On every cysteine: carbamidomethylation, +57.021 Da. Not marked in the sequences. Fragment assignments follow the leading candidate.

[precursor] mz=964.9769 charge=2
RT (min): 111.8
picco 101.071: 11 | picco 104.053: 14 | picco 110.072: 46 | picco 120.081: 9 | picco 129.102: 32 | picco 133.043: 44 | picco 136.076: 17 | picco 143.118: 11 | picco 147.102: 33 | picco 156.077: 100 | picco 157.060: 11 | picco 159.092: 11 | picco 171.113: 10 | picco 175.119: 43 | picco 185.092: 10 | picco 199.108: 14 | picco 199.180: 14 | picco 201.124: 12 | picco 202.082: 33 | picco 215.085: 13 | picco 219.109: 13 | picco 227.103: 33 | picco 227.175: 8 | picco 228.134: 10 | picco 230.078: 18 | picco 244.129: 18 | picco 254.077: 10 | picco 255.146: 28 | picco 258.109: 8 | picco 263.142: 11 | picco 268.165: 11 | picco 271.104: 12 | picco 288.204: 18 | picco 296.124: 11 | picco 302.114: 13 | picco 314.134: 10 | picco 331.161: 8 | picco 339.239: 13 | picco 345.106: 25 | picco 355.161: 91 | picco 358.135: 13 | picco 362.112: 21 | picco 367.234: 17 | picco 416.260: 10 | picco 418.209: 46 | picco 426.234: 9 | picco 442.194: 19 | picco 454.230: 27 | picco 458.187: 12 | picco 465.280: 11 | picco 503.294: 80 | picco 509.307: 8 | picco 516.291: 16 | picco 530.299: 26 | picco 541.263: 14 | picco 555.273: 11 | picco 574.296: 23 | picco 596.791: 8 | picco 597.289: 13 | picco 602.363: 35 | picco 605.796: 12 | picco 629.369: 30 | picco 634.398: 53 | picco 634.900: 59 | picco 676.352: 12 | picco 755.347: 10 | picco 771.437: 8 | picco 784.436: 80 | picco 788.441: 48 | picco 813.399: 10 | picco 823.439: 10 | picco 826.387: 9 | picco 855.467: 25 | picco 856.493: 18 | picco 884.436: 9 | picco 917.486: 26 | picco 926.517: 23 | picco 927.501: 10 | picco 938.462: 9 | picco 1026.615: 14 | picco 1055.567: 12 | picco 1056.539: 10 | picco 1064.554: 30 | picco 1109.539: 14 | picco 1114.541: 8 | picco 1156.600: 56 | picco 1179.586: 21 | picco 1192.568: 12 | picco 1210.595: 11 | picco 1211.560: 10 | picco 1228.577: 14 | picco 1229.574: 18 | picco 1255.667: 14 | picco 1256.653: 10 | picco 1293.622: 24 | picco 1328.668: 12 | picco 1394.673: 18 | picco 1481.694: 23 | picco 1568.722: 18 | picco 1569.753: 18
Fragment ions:
156.077 y1
255.146 y2
418.209 y3
574.296 y5
784.436 y7
855.467 y8
926.517 y9
1156.600 y11
1255.667 y12
215.085 b2-H2O
302.114 b3-H2O
1394.673 b14-H2O
268.165 int PLG
296.124 int SPE-H2O
314.134 int SPE
355.161 int PEQ
367.234 int PLGV
442.194 int SPEQ
454.230 int PEQV
530.299 int PLGVY
629.369 int PLGVYV
101.071 immonium Q
104.053 immonium M
110.072 immonium H
136.076 immonium Y
Interpretation: MTSPEQVTEAAPLGVYVH
Match confidence: 0.99
PTMs: none
Chemical formula: C85H133N21O28S
Error: +2.2 ppm
Share of listed intensity explained: 36%
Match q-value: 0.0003
Peptide ends: one end was not made by the enzyme
Order taken from the database: M1-Q6, T8-E9, P12-L13, G14-V15

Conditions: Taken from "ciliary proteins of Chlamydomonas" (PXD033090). The sample under study is from Chlamydomonas reinhardtii. Recorded for this sample: strain: 21gr (CC-1690, mt+); genotype: wild type; material: cilia. Proteins were subjected to digestion with trypsin. The peptide ions were fragmented by HCD; the mass spectrometer was Q Exactive HF.